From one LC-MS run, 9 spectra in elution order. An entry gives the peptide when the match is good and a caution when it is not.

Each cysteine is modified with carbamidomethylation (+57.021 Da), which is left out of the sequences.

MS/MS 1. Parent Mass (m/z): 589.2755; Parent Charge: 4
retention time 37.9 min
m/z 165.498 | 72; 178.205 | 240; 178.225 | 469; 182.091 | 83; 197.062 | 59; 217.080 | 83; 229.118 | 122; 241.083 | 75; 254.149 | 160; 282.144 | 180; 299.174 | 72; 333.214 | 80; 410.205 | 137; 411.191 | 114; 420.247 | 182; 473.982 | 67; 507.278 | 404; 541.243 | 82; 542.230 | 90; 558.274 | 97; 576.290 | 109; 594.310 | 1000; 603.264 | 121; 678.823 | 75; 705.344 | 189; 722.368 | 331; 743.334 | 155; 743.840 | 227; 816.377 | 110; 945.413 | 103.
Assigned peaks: 333.214 = y3; 420.247 = y4; 507.278 = y5; 594.310 = y6; 722.368 = y7; 299.174 = b3; 705.344 = y7-17; 182.091 = b2-18; 282.144 = b3-17; 410.205 = b4-18; 411.191 = b4-17; 541.243 = b5-18; 542.230 = b5-17; 743.334 = b12-18(2+); 229.118 = internal VE; 743.840 = b12-18(2+) 13C
Shortlist:
1) QAVEMK(+114.04)NDKSEEEQSSSSVK - 45%
2) QAVEMKNDK(+114.04)SEEEQSSSSVK - 40%
The peaks do not settle the modification site.
Measured neutral mass: 2353.073 Da

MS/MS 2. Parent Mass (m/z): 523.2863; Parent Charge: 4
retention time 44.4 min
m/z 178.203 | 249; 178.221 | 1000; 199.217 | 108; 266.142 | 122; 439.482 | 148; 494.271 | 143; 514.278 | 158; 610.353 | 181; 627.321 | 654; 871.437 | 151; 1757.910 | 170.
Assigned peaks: 627.321 = y7; 871.437 = y9; 610.353 = b11(2+)
Shortlist:
1) KAHLGTALK(+114.04)ANPFGGASHAK - 30%
2) K(+114.04)AHLGTALKANPFGGASHAK - 30%
The peaks do not settle the modification site.
Measured neutral mass: 2089.116 Da

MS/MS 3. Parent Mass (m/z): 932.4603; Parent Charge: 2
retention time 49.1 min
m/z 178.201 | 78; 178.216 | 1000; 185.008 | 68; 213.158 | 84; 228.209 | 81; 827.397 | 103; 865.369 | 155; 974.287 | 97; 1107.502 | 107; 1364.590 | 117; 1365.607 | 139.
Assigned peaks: 865.369 = y8; 1107.502 = y9; 1364.590 = y11; 213.158 = b2
Shortlist:
1) VISSIEQK(+114.04)TMADGNEK - 90%
PTMs: a diglycine remnant of ubiquitin on K8 | Chemical formula: C76H130N22O30S | Monoisotopic mass: 1862.9044 Da | Backbone bonds with an ion: 4 of 15 | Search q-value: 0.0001 | Measured neutral mass: 1862.906 Da

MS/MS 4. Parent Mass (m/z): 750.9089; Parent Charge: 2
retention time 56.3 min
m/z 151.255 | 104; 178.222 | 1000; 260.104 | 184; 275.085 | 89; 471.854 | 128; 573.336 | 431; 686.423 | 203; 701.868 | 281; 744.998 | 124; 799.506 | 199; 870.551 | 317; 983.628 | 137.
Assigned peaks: 573.336 = y4; 686.423 = y5; 799.506 = y6; 870.551 = y7; 983.628 = y8; 260.104 = b2
Shortlist:
1) VCEEIAIIPSK(+114.04)K - 90%
2) VCEEIAIIPSKK(+114.04) - 10%
The peaks do not settle the modification site.
PTMs: a diglycine remnant of ubiquitin on K11 | Chemical formula: C65H113N17O21S | Monoisotopic mass: 1499.8018 Da | Backbone bonds with an ion: 6 of 11 | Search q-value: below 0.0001 | Measured neutral mass: 1499.803 Da

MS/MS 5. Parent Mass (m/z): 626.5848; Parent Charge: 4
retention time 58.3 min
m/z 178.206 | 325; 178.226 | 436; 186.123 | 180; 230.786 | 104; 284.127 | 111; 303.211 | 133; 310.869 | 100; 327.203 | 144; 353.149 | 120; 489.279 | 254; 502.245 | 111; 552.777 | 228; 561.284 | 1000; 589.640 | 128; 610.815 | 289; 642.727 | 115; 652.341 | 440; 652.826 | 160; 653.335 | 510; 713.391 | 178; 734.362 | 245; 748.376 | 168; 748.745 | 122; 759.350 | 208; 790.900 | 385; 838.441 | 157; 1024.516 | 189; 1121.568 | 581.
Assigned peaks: 303.211 = y2; 489.279 = y4; 652.341 = y5; 838.441 = y7; 1024.516 = y9; 1121.568 = y10; 561.284 = y10(2+); 610.815 = y11(2+); 186.123 = b2; 713.391 = b7; 734.362 = b20(3+); 552.777 = y10-17(2+); 327.203 = internal NLV
Shortlist:
1) GKEDALVTK(+114.04)NLVPGESVYGEKR - 85%
2) GK(+114.04)EDALVTKNLVPGESVYGEKR - 5%
The peaks do not settle the modification site.
PTMs: a diglycine remnant of ubiquitin on K9 | Chemical formula: C108H179N31O37 | Monoisotopic mass: 2502.3078 Da | Backbone bonds with an ion: 9 of 21 | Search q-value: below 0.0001 | Measured neutral mass: 2502.310 Da

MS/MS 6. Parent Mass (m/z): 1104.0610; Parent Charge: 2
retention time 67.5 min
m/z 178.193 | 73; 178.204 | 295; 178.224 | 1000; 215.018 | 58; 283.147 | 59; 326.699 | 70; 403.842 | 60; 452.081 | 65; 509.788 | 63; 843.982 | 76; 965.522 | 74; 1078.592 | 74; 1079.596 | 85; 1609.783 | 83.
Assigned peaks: 965.522 = y8; 1078.592 = y9; 1079.596 = y9 13C
Shortlist:
1) VQEK(+114.04)CQLEINFNTLQTK - 55%
Measured neutral mass: 2206.107 Da

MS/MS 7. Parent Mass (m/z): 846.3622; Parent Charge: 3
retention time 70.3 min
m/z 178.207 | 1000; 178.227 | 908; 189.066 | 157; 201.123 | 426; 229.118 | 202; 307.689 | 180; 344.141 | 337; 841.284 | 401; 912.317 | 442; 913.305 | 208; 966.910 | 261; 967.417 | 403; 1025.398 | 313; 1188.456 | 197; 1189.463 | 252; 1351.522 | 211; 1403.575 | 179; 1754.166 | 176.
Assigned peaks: 841.284 = y7; 912.317 = y8; 1025.398 = y9; 1188.456 = y10; 1351.522 = y11; 966.910 = y15(2+); 229.118 = b2; 344.141 = b3; 201.123 = a2; 967.417 = y15(2+) 13C; 1189.463 = y10 13C
Shortlist:
1) DLDFNPNK(+114.04)QYYLASCGDDCK - 90%
PTMs: a diglycine remnant of ubiquitin on K8 | Chemical formula: C107H157N29O39S2 | Monoisotopic mass: 2536.0635 Da | Backbone bonds with an ion: 8 of 19 | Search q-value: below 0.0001 | Measured neutral mass: 2536.065 Da

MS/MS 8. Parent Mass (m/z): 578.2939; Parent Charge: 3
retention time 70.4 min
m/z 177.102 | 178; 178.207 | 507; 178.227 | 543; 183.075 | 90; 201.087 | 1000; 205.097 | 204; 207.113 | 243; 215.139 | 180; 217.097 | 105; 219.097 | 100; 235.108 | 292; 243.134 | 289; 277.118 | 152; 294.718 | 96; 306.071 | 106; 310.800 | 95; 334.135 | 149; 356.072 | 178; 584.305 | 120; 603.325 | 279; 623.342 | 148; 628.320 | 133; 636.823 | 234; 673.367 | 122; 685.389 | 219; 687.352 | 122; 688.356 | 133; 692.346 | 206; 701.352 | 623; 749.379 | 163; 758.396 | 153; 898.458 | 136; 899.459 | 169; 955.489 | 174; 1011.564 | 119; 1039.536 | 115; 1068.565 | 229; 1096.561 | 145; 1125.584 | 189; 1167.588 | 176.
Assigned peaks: 219.097 = y2; 898.458 = b9; 955.489 = b10; 1068.565 = b11; 1125.584 = b12; 636.823 = b13(2+); 701.352 = b14(2+); 201.087 = y2-18; 628.320 = b13-17(2+); 692.346 = b14-18(2+); 749.379 = b15-17(2+)
Shortlist:
1) NFSAGGHKVGLGFELEA - 90%
PTMs: none | Chemical formula: C78H117N21O24 | Monoisotopic mass: 1731.8580 Da | Backbone bonds with an ion: 7 of 16 | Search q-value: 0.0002 | Measured neutral mass: 1731.860 Da

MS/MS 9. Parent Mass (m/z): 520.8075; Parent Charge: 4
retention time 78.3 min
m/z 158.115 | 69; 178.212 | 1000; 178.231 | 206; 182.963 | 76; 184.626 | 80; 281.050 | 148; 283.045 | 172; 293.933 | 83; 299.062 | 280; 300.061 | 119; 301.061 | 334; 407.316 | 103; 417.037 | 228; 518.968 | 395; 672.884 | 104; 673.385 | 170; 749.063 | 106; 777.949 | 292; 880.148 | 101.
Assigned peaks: 672.884 = y10(2+); 777.949 = y12(2+); 518.968 = y12(3+); 673.385 = y10(2+) 13C
Shortlist:
1) EAVILPIK(+114.04)FPHLFTGKR - 45%
2) EAVILPIKFPHLFTGK(+114.04)R - 15%
The peaks do not settle the modification site.
Measured neutral mass: 2079.201 Da

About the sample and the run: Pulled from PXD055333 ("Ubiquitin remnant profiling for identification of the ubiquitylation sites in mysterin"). The sample under study is from Homo sapiens. The digestion used trypsin. MS2 spectra: HCD, acquired on Orbitrap Fusion Lumos.